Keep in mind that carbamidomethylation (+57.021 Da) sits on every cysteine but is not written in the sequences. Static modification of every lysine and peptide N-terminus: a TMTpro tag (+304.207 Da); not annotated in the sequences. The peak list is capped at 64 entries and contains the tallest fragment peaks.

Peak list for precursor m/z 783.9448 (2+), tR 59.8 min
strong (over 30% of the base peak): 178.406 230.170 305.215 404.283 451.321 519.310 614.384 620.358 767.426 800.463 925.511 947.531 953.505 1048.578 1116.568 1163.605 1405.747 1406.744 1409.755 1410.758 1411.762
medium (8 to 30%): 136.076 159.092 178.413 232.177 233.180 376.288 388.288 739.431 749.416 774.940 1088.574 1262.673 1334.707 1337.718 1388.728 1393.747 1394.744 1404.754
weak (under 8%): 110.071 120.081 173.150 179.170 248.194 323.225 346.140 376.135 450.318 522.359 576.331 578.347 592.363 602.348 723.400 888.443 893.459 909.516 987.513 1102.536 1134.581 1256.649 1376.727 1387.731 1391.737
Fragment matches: 451.321 y1, 614.384 y2, 800.463 y3, 947.531 y4, 1048.578 y5, 1163.605 y6, 404.283 b1, 519.310 b2, 620.358 b3, 767.426 b4, 953.505 b5, 1116.568 b6, 602.348 b3-H2O, 749.416 b4-H2O, 376.288 a1, 592.363 a3, 739.431 a4, 925.511 a5, 1088.574 a6, 774.940 precursor-H2O(2+), 120.081 F immonium, 136.076 Y immonium, 159.092 W immonium, 305.215 cleaved tag
Putative peptide: VDTFWYK - 99%
Elemental formula: C64[13C]14H113N11[15N]4O18
Precursor error: +0.7 ppm
Protein match: Laforin (EPM2A, O95278)
Taxon: Homo sapiens
Neutral mass: 1565.875 Da
Stretches of unproven order: none

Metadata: This sample is of Homo sapiens origin. Recorded for this sample: strain: HCT116; material: cell lysate; extract: soluble fraction after 48-58 °C heat gradient; multiplexed treatments: water control, O-acetyl-ADP-ribose, ADP-ribose, nicotinamide, NAD, AMP (1 mM each). The protein sample was treated with trypsin for digestion. Data were collected with HCD fragmentation on Orbitrap Fusion Lumos.